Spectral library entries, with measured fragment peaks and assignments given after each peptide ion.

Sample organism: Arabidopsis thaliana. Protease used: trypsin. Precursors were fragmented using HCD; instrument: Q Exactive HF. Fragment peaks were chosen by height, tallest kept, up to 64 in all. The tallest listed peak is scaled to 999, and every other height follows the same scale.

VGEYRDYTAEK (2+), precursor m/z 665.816
101.072 54
101.108 33 K immonium
102.055 440 E immonium
110.072 214
120.081 80
129.103 999 a2
130.086 820 y1-NH3
136.076 178 Y immonium
143.118 33
147.113 797 y1
157.097 212 b2
159.077 67 int GE-CO
167.093 64
173.093 108 int TA
183.150 73
187.071 71 int GE
201.088 66 int AE
204.135 33
234.123 66
240.134 241
258.145 558 a3
262.118 63
276.156 199 y2
286.141 86 b3
291.167 74
302.175 71
347.192 126 y3
428.204 93
448.239 90 y4
523.253 76 y8(2+)
537.279 34
605.305 82 b5
611.305 66 y5
616.282 85 y10(2+)
623.314 61
648.344 89
656.805 34
703.300 61 b6-NH3
720.332 280 b6
742.356 34
762.887 60
770.345 36
784.334 59
855.401 107 a7
867.367 146
871.396 105
883.396 149 b7
885.380 65
899.390 89
940.425 143
956.436 261
966.436 202 b8-H2O
983.463 83
984.447 218 b8
1011.458 88
1027.485 543 y8-H2O
1045.496 61 y8
1055.480 367 b9
1085.448 91
1156.528 436 y9-H2O
1184.522 288 b10
1201.544 36
1202.537 85
1231.565 129 y10
Confidence: very high